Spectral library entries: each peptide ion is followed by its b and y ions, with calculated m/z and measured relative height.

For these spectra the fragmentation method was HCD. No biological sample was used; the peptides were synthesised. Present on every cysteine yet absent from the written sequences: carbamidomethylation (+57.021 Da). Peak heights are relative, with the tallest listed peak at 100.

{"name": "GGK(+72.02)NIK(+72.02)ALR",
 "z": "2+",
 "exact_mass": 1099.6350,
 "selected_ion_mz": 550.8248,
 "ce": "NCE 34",
 "peaks": [[115.050, 3.4, "b2"], [175.119, 24.6, "y1"], [288.203, 14.6, "y2"], [315.166, 50.9, "b3"], [336.724, 0.9, "y5²⁺"], [359.240, 37.3, "y3"], [429.209, 8.3, "b4"], [493.803, 4.5, "y7²⁺"], [542.293, 5.4, "b5"], [559.356, 67.2, "y4"], [672.440, 36.2, "y5"], [742.409, 1.2, "b6"], [786.483, 100.0, "y6"], [813.446, 1.2, "b7"], [926.531, 0.4, "b8"], [986.599, 4.7, "y7"]]}

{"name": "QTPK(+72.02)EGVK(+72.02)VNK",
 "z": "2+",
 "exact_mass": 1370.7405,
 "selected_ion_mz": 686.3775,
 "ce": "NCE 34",
 "peaks": [[147.113, 100.0, "y1"], [230.114, 20.0, "b2"], [261.156, 44.4, "y2"], [360.224, 14.1, "y3"], [560.340, 26.6, "y4"], [571.824, 96.3, "y9²⁺"], [656.325, 17.0, "b5"], [716.430, 38.5, "y6"], [812.415, 5.7, "b7"], [845.473, 43.0, "y7"], [1045.589, 25.6, "y8"], [1142.642, 75.3, "y9"]]}

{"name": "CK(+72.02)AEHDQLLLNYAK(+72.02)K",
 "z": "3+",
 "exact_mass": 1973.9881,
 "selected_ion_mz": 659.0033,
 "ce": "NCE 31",
 "peaks": [[147.113, 43.0, "y1"], [347.229, 67.6, "y2"], [418.266, 35.0, "y3"], [581.329, 64.0, "y4"], [695.372, 53.4, "y5"], [807.928, 20.6, "y13²⁺"], [808.456, 100.0, "y6"], [921.540, 46.6, "y7"], [1034.625, 6.0, "y8"], [1277.710, 1.9, "y10"]]}

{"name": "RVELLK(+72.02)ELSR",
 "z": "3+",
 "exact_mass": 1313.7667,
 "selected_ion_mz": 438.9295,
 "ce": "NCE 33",
 "peaks": [[175.119, 62.5, "y1"], [188.121, 1.1, "y3²⁺"], [256.177, 6.1, "b2"], [262.151, 26.4, "y2"], [352.701, 6.3, "y5²⁺"], [375.235, 48.6, "y3"], [385.219, 68.4, "b3"], [498.303, 69.8, "b4"], [504.278, 100.0, "y4"], [611.388, 44.5, "b5"], [704.394, 71.5, "y5"], [811.504, 6.4, "b6"], [817.478, 7.2, "y6"], [940.546, 4.8, "b7"]]}